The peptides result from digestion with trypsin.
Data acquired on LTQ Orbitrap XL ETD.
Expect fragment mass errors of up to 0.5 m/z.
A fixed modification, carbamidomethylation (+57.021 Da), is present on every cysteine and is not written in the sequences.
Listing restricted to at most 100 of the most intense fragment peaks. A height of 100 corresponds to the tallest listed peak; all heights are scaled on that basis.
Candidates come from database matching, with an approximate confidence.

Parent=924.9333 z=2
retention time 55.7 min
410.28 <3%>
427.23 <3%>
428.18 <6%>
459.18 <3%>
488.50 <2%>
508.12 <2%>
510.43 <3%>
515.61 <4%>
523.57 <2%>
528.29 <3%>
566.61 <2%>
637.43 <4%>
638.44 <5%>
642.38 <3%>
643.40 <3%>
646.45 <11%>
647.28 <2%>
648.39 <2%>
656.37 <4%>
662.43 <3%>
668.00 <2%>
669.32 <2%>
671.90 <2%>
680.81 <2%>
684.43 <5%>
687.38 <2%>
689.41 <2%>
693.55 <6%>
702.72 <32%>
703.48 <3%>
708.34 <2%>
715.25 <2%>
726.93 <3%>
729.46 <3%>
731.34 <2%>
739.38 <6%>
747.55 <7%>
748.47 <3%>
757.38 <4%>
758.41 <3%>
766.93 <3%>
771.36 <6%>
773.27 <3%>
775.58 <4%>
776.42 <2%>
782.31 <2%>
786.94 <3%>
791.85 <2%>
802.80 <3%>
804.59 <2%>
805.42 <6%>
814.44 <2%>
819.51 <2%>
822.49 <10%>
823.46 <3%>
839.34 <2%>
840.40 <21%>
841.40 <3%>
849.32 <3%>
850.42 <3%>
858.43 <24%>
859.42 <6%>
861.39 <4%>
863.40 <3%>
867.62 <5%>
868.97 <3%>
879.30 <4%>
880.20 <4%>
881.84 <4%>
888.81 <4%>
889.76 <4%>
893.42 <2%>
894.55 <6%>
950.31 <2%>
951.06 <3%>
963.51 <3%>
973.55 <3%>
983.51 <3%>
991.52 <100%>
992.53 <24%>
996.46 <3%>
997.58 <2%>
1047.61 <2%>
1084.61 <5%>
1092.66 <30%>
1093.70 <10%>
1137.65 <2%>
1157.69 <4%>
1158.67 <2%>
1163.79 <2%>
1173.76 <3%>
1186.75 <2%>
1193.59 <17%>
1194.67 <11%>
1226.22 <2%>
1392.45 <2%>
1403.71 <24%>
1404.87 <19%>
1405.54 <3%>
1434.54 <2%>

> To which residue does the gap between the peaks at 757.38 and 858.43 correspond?
It works out to 101.05, which fits threonine (T) (residue mass 101.05).

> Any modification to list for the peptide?
None to report.

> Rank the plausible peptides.
  DGGSEPLTTPFTGGDLER (almost certain)

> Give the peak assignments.
y9 = 991.52 | y13++ = 702.72 | y10 = 1092.66 | y13 = 1403.71 | y9 isotope = 992.53 | b9 = 858.43 | b9-H2O = 840.40 | y13 isotope = 1404.87 | y11 = 1193.59 | y6 = 646.45 | y11 isotope = 1194.67 | y10 isotope = 1093.70 | y7 = 747.55 | b5-H2O = 428.18 | b8-H2O = 739.38 | b9 isotope = 859.42 | y8 = 894.55 | b11-H2O = 1084.61 | b7-H2O = 638.44 | b7 = 656.37 | b8 = 757.38 | b9-H2O isotope = 841.40 | y9-H2O = 973.55 | y7 isotope = 748.47 | y6 isotope = 647.28

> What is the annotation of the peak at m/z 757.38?
The identity of the m/z 757.38 peak is b8: the first 8 residues (DGGSEPLT), charge 1+.

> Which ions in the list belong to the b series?
b7, b8 and b9.

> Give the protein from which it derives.
Glycerate kinase (TCDM_06036, V5AXK4), residues 217 to 234.

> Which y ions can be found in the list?
y6, y7, y8, y9, y10, y11 and y13.